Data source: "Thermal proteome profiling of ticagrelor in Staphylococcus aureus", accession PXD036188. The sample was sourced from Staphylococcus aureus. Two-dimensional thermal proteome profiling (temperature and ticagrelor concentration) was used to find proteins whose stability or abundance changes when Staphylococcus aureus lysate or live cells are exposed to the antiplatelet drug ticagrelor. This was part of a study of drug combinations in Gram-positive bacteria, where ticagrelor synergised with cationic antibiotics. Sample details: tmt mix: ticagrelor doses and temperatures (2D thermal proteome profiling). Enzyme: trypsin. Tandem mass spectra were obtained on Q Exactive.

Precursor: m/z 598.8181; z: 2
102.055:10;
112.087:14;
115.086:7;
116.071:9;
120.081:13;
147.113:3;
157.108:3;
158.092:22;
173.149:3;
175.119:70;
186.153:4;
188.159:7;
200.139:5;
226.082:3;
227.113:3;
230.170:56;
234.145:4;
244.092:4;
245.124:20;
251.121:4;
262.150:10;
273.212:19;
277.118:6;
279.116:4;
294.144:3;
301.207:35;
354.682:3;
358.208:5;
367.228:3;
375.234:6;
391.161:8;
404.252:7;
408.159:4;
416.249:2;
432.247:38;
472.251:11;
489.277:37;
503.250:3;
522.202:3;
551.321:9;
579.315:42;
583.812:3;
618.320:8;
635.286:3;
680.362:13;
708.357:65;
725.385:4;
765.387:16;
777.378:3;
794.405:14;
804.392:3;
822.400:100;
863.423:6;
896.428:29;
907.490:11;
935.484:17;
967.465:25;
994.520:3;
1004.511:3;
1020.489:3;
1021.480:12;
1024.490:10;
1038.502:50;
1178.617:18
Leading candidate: (tmt)-AMFENLSR
Conf.: 0.99
PTMs: a TMT 6/10/11-plex tag on the N-terminus | Monoisotopic mass: 1195.6222 Da | Precursor error: -0.5 ppm | Explained intensity: 79% | Cleavages seen: 7 of 7 | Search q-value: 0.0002 | Precursor neutral mass: 1195.622 Da
Assignments:
imm(E) 102.055
imm(R-NH3) 112.087
imm(F) 120.081
y1-H2O 157.108
y1-NH3 158.092
y1 175.119
EN-H2O internal 226.082
cleaved tag 230.170
EN internal 244.092
y2-NH3 245.124
MF-CO internal 251.121
y2 262.150
a1 273.212
FE internal 277.118
MF internal 279.116
b1 301.207
y3-NH3 358.208
y3 375.234
FEN internal 391.161
a2 404.252
MFE internal 408.159
b2 432.247
y4-NH3 472.251
y4 489.277
MFEN internal 522.202
a3 551.321
b3 579.315
y5 618.320
a4 680.362
b4 708.357
y6 765.387
a5 794.405
b5-H2O 804.392
b5 822.400
y7 896.428
a6 907.490
b6 935.484
b7-H2O 1004.511